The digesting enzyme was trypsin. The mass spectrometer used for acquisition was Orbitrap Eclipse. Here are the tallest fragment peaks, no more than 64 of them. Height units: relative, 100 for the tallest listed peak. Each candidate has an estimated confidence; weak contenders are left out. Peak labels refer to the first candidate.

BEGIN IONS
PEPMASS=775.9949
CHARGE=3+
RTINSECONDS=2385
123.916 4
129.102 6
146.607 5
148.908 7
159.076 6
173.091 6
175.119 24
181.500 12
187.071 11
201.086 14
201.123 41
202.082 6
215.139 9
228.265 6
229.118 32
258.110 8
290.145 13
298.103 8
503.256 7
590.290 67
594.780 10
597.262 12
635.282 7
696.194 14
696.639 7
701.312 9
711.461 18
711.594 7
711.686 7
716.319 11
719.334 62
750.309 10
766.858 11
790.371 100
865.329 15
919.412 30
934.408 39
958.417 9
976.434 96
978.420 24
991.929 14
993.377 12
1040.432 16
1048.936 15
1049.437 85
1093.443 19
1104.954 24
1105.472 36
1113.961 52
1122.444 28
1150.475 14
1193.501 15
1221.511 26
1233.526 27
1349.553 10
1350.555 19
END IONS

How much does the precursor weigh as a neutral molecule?
That works out to 2324.963 Da: (m/z − 1.00728) × 3.

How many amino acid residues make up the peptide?
21 amino acid residues.

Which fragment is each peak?
y1 +R at 175.119, y2 +D at 290.145, y4 +NV at 503.256, y5 +S at 590.290, y6 +E at 719.334, y7 +A at 790.371, y8 +E at 919.412, y9 +G at 976.434, y10 +E at 1105.472, y12 +GA at 1233.526, y17^2+ at 934.408, y18^2+ +D at 991.929, y19^2+ +D at 1049.437, y20^2+ +E at 1113.961, b2 +VE at 229.118, b6 at 716.319, b8 +FD at 978.420, b9 +N(deam) at 1093.443, b10 +G at 1150.475, b11 +A at 1221.511, b12 +E at 1350.555, y6-18 at 701.312, y9-18 at 958.417, y19-18^2+ at 1040.432, y20-18^2+ at 1104.954, a2 at 201.123, a11 at 1193.501, internal EG-28 at 159.076, internal AE-28 at 173.091, internal EG at 187.071, internal AE at 201.086, internal SN at 202.082, internal GAE at 258.110

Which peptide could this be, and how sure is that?
VEDDTRFDN(deam)GAEGEAESNVDR, probability 99%

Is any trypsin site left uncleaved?
The number of missed sites is 1: after R6.

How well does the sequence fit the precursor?
The theoretical value, m/z 775.9949, yields a relative error of 0.0 ppm.

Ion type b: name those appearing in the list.
b2, b6, b8, b9, b10, b11 and b12.

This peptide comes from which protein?
Chloroplast protein import component Toc159 (Q9LKR1, Pisum sativum), residues 519 to 539; it is shared, with other genes numbering 1.